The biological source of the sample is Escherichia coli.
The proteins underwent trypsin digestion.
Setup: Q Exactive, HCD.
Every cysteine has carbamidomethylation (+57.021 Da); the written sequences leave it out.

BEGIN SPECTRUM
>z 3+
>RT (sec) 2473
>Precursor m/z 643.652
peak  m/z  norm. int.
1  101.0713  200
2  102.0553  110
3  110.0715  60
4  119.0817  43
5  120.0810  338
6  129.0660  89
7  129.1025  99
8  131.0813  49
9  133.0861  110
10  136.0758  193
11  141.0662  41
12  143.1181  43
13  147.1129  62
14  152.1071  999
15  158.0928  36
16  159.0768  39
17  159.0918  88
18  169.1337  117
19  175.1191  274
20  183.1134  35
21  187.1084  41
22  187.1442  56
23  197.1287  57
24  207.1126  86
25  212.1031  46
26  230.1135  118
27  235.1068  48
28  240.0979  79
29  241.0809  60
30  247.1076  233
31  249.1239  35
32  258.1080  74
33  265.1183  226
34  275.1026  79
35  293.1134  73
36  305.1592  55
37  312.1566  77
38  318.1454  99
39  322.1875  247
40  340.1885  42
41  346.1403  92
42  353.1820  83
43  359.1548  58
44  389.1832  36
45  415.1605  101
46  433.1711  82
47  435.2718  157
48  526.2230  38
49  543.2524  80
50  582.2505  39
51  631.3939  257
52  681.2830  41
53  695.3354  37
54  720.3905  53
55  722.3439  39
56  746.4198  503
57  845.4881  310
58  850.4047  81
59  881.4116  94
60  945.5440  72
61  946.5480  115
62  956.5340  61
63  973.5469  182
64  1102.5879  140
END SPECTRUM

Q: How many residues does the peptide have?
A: Length: 15 residues.

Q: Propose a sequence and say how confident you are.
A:
1) EYASFTQEQVDK[Crotonyl]IFR - 0.99

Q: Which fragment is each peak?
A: 175.1191 y1, 322.1875 y2, 435.2718 y3, 631.3939 y4, 746.4198 y5, 845.4881 y6, 973.5469 y7, 1102.5879 y8, 293.1134 b2, 158.0928 y1-NH3, 305.1592 y2-NH3, 275.1026 b2-H2O, 346.1403 b3-H2O, 433.1711 b4-H2O, 681.2830 b6-H2O, 102.0553 a1, 265.1183 a2, 131.0813 int(AS-CO), 141.0662 int(AS-H2O), 159.0768 int(AS), 207.1126 int(YA-CO), 212.1031 int(TQ-H2O), 230.1135 int(TQ), 235.1068 int(YA), 240.0979 int(QE-H2O), 249.1239 int(FT), 258.1080 int(QE), 312.1566 int(DK[Crotonyl]), 359.1548 int(TQE), 101.0713 Q immonium, 120.0810 F immonium, 136.0758 Y immonium

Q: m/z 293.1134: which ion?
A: The ion at m/z 293.1134 is b2, corresponding to the first 2 residues (EY), charge 1+.

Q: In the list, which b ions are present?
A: b2.

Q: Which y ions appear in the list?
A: y1, y2, y3, y4, y5, y6, y7 and y8.